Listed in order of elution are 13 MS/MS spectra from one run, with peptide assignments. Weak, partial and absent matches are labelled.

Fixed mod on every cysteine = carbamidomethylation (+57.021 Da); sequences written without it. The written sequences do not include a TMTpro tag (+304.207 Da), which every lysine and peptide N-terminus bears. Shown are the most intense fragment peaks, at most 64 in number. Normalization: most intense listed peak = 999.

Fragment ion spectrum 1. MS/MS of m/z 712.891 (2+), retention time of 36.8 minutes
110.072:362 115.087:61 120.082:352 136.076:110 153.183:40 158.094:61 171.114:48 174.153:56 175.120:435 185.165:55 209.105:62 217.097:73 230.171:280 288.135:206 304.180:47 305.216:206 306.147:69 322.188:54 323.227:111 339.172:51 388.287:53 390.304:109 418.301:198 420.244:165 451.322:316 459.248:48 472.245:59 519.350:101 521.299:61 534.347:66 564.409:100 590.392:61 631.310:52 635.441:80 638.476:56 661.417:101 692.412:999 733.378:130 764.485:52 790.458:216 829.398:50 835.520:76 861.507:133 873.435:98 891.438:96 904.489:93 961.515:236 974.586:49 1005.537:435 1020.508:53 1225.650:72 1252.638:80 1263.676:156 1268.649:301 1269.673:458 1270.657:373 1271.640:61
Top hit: DTPDGTFLVR (0.99)
Fragment assignments: 175.12 -> y1, 534.35 -> y4, 692.41 -> y6, 904.49 -> y8, 1005.54 -> y9, 420.24 -> b1, 521.30 -> b2, 733.38 -> b4, 891.44 -> b6, 158.09 -> y1-NH3, 873.44 -> b6-H2O, 1020.51 -> b7-H2O, 288.14 -> int(GTF-H2O), 306.15 -> int(GTF), 631.31 -> int(PDGTFL), 120.08 -> F immonium, 305.22 -> whole tag
Another precursor seems to contribute: ITAAEALK, 2+, precursor 712.95. Ions: 451.32 -> y1, 519.35 -> b2, 564.41 -> y2, 635.44 -> y3, 764.49 -> y4, 835.52 -> y5, 861.51 -> b6, 974.59 -> b7

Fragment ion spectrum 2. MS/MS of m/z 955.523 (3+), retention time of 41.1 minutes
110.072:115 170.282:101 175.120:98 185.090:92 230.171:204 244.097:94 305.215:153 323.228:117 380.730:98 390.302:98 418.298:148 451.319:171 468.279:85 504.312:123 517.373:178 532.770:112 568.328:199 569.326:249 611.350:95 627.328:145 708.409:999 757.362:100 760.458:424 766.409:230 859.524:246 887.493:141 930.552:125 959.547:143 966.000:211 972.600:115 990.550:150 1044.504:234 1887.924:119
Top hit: AQFDYDPQKDNLIPCK (0.90)
Fragment assignments: 451.32 -> y1, 611.35 -> y2, 708.41 -> y3, 504.31 -> b2, 766.41 -> b4, 1044.50 -> b6, 966.00 -> b11++, 959.55 -> y11-H2O++, 887.49 -> int(PQKDN), 305.22 -> whole tag

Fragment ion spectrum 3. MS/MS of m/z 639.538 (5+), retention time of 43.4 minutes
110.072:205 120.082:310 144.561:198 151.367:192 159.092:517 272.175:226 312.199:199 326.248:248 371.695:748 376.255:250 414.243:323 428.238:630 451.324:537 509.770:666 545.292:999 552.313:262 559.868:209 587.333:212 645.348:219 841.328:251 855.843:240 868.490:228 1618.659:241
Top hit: AHDGGIYAISWSPDSTHLLSASGDK (0.90)
Fragment assignments: 451.32 -> y1, 376.26 -> b1, 371.70 -> b5++, 428.24 -> b6++, 509.77 -> b7++, 545.29 -> b8++, 645.35 -> b10++, 110.07 -> H immonium, 159.09 -> W immonium

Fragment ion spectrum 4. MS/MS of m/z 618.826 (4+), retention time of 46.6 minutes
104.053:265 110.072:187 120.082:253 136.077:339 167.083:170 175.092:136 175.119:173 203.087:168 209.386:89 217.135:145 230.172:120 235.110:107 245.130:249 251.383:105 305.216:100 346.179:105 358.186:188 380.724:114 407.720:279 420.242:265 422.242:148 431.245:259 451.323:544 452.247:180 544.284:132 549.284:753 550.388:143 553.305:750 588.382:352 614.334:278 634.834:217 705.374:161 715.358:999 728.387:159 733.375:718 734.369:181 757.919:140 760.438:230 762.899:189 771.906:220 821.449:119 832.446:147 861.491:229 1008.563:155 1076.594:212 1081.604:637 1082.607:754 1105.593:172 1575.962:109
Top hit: DEPSVAAMVYPFTGDHK (0.99)
Fragment assignments: 451.32 -> y1, 588.38 -> y2, 760.44 -> y4, 380.72 -> y4++, 861.49 -> y5, 431.25 -> y5++, 1008.56 -> y6, 1105.59 -> y7, 553.31 -> y7++, 634.83 -> y8++, 420.24 -> b1, 549.28 -> b2, 733.38 -> b4, 832.45 -> b5, 422.24 -> y5-H2O++, 715.36 -> b4-H2O, 705.37 -> a4, 614.33 -> precursor-H2O++++, 175.09 -> int(AM-CO), 203.09 -> int(AM), 217.14 -> int(PF-CO), 245.13 -> int(PF), 346.18 -> int(PFT), 104.05 -> M immonium, 110.07 -> H immonium, 120.08 -> F immonium, 136.08 -> Y immonium, 305.22 -> whole tag

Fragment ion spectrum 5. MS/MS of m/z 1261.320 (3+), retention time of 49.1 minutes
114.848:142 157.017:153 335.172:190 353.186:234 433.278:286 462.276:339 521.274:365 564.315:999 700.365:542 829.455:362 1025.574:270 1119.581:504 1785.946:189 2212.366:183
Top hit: GAMPPAPVPPGTPAPPGPATMMPDGTLGLTPPTTER (0.60)
Fragment assignments: 700.37 -> y6, 433.28 -> b2, 564.32 -> b3, 829.46 -> b6, 1025.57 -> b8, 521.27 -> int(PPGTPA)

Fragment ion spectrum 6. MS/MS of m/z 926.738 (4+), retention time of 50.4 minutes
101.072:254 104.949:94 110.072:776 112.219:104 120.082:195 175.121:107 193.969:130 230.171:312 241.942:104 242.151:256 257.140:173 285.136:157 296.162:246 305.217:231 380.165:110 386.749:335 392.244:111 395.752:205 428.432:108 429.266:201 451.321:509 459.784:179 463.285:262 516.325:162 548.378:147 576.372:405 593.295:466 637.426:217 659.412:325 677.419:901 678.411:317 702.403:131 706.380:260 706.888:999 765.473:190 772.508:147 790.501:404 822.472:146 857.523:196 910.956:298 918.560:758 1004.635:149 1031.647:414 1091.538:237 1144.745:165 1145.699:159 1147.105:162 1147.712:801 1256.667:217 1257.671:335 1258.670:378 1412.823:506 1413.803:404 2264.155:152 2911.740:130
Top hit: SALTIQLIQNHFVDEYDPTIEDSYRK (0.90)
Fragment assignments: 451.32 -> y1, 857.52 -> y4, 429.27 -> y4++, 706.89 -> y9++, 392.24 -> b1, 463.29 -> b2, 576.37 -> b3, 677.42 -> b4, 790.50 -> b5, 918.56 -> b6, 1031.65 -> b7, 1144.75 -> b8, 659.41 -> b4-H2O, 548.38 -> a3, 242.15 -> int(IQ), 257.14 -> int(HF-CO), 285.14 -> int(HF), 101.07 -> Q immonium, 110.07 -> H immonium, 120.08 -> F immonium, 305.22 -> whole tag

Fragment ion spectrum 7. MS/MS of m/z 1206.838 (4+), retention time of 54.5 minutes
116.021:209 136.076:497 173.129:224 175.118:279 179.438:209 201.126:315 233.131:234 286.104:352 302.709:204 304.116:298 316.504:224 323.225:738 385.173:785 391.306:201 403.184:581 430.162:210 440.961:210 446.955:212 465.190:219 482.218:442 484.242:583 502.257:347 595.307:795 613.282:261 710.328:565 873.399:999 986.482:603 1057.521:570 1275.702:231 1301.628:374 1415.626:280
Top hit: VSDTVVEPYNATLSVHQLVENTDETYSIDNEALYDICFR (0.60)
Fragment assignments: 175.12 -> y1, 482.22 -> y3, 595.31 -> y4, 710.33 -> y5, 873.40 -> y6, 986.48 -> y7, 1057.52 -> y8, 1415.63 -> y11, 465.19 -> y3-NH3, 173.13 -> int(TV-CO), 201.13 -> int(TV), 286.10 -> int(SDT-H2O), 304.12 -> int(SDT), 403.18 -> int(SDTV), 136.08 -> Y immonium

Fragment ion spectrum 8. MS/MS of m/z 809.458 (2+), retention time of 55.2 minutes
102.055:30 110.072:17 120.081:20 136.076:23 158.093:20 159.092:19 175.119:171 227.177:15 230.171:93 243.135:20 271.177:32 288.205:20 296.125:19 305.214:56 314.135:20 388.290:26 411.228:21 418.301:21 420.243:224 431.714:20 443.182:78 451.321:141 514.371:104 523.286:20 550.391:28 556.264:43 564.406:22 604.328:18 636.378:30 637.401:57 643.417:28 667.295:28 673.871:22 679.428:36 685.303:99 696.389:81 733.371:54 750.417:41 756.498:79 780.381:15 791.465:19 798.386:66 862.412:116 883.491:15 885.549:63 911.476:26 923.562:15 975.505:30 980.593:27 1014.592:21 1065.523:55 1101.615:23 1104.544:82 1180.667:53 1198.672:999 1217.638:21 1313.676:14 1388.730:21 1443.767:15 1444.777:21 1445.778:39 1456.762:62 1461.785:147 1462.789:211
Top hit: DPSEEIEILLR (0.99)
Fragment assignments: 175.12 -> y1, 288.21 -> y2, 514.37 -> y4, 643.42 -> y5, 756.50 -> y6, 885.55 -> y7, 1014.59 -> y8, 1101.62 -> y9, 1198.67 -> y10, 420.24 -> b1, 604.33 -> b3, 733.37 -> b4, 862.41 -> b5, 975.51 -> b6, 1104.54 -> b7, 1217.64 -> b8, 158.09 -> y1-NH3, 271.18 -> y2-NH3, 1180.67 -> y10-H2O, 227.18 -> int(IL), 243.14 -> int(EI), 296.13 -> int(PSE-H2O), 314.14 -> int(PSE), 443.18 -> int(PSEE), 556.26 -> int(PSEEI), 685.30 -> int(PSEEIE), 102.06 -> E immonium, 305.21 -> whole tag

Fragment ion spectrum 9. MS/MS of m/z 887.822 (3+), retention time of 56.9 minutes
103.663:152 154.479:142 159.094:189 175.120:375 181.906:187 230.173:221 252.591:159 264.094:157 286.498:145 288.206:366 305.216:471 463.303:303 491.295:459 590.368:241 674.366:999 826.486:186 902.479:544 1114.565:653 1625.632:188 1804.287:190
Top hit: WVTYFNKPDIDAWELR (0.90)
Fragment assignments: 175.12 -> y1, 288.21 -> y2, 674.37 -> y5, 902.48 -> y7, 1114.57 -> y9, 491.30 -> b1, 590.37 -> b2, 463.30 -> a1, 159.09 -> W immonium, 305.22 -> whole tag

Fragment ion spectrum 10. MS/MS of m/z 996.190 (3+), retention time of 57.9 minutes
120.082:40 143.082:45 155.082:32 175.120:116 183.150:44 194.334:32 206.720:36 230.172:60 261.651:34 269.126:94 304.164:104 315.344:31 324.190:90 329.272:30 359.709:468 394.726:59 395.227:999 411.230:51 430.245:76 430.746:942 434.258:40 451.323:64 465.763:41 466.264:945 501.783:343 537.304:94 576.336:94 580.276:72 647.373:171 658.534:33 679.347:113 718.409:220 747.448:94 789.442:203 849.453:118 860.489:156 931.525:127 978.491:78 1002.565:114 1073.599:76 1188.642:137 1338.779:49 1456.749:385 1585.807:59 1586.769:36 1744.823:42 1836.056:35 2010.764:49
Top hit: EAAAAAAAAAVASAEPGNPLEAVVFEER (0.99)
Fragment assignments: 175.12 -> y1, 304.16 -> y2, 580.28 -> y4, 679.35 -> y5, 849.45 -> y7, 978.49 -> y8, 1188.64 -> y10, 1456.75 -> y13, 1585.81 -> y14, 434.26 -> b1, 576.34 -> b3, 647.37 -> b4, 718.41 -> b5, 789.44 -> b6, 860.49 -> b7, 931.53 -> b8, 1002.57 -> b9, 1073.60 -> b10, 269.13 -> int(PGN), 411.23 -> int(PLEA), 120.08 -> F immonium

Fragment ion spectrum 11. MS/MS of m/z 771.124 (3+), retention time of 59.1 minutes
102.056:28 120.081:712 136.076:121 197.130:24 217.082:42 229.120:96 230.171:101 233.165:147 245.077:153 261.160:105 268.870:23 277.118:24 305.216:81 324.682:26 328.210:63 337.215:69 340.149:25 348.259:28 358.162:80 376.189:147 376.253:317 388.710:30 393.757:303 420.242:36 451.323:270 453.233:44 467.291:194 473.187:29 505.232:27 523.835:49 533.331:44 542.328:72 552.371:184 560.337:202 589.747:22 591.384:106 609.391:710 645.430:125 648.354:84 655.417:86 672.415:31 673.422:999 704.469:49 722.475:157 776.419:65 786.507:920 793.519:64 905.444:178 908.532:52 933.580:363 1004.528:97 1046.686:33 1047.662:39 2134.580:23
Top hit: APSIIFIDELDAIGTK (0.99)
Fragment assignments: 451.32 -> y1, 552.37 -> y2, 609.39 -> y3, 722.48 -> y4, 793.52 -> y5, 908.53 -> y6, 376.25 -> b1, 560.34 -> b3, 673.42 -> b4, 786.51 -> b5, 933.58 -> b6, 591.38 -> y3-H2O, 704.47 -> y4-H2O, 542.33 -> b3-H2O, 655.42 -> b4-H2O, 348.26 -> a1, 645.43 -> a4, 217.08 -> int(DE-CO), 229.12 -> int(ID), 233.17 -> int(IF-CO), 245.08 -> int(DE), 261.16 -> int(IF), 340.15 -> int(IDE-H2O), 358.16 -> int(IDE), 376.19 -> int(FID), 473.19 -> int(DELD), 505.23 -> int(FIDE), 102.06 -> E immonium, 120.08 -> F immonium, 305.22 -> whole tag

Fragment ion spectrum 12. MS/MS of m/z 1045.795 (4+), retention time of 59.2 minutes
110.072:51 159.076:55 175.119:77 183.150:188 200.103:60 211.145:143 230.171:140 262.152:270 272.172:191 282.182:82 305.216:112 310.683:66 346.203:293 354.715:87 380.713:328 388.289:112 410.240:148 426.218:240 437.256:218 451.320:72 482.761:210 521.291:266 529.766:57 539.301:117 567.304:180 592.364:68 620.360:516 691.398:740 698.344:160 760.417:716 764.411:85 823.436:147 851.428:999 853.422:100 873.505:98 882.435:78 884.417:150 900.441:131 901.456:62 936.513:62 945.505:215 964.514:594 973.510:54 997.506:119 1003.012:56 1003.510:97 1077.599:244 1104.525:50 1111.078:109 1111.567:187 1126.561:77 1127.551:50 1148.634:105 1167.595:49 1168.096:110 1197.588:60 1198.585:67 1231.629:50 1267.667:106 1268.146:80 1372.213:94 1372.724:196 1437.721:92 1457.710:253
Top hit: SEVACLLASSDPLAQISEDKPYAELWMGTHPR (0.99)
Fragment assignments: 175.12 -> y1, 272.17 -> y2, 567.30 -> y5, 698.34 -> y6, 884.42 -> y7, 997.51 -> y8, 1126.56 -> y9, 1197.59 -> y10, 1457.71 -> y12, 945.51 -> y13++, 1003.01 -> y14++, 1167.60 -> y17++, 1231.63 -> y18++, 1372.21 -> y21++, 521.29 -> b2, 620.36 -> b3, 691.40 -> b4, 851.43 -> b5, 964.51 -> b6, 1077.60 -> b7, 1148.63 -> b8, 1437.72 -> b11, 936.51 -> y13-H2O++, 592.36 -> a3, 823.44 -> a5, 159.08 -> int(AS), 183.15 -> int(PL-CO), 200.10 -> int(AQ), 211.15 -> int(PL), 282.18 -> int(PLA), 410.24 -> int(PLAQ), 764.41 -> int(SEDK), 110.07 -> H immonium, 305.22 -> whole tag, 1003.51 -> y14++ M+1, 1168.10 -> y17++ M+1, 1198.59 -> y10 M+1, 1372.72 -> y21++ M+1

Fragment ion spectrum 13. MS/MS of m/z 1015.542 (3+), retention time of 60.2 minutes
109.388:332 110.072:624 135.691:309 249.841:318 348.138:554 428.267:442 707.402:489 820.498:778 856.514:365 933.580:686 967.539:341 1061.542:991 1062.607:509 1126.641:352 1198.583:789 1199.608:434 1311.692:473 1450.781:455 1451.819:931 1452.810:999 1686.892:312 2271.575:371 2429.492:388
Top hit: ITGMLLEIDNSELLHMLESPESLR (0.90)
Fragment assignments: 1061.54 -> y9, 1198.58 -> y10, 1311.69 -> y11, 707.40 -> b4, 820.50 -> b5, 933.58 -> b6, 1062.61 -> b7, 110.07 -> H immonium

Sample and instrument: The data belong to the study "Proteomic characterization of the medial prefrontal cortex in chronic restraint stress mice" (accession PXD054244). Sample: Mus musculus. Conditions of this sample: material: medial prefrontal cortex. The protein sample was treated with trypsin for digestion. Note that the instrument was Orbitrap Fusion Lumos.